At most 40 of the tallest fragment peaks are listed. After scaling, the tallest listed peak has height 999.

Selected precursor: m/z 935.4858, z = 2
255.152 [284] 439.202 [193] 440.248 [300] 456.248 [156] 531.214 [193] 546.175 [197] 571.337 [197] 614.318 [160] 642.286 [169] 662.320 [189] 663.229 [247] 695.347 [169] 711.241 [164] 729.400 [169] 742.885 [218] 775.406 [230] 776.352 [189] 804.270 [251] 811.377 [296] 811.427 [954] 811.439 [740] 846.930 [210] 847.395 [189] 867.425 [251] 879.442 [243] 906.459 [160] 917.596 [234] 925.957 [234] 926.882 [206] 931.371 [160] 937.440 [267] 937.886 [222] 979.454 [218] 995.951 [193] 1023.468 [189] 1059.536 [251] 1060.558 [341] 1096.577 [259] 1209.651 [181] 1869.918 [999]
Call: ISGFQEIQGVPPEAIER - 0.60
Precursor neutral mass: 1868.957 Da
Peaks accounted for: b6 = 662.32 | b7 = 775.41 | y7 = 811.43 | b10 = 1059.54

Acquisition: The sample under study is from Caulobacter vibrioides NA1000. Recorded for this sample: strain: NA1000; medium: PYE. The proteins underwent trypsin digestion. Source instrument: timsTOF Pro.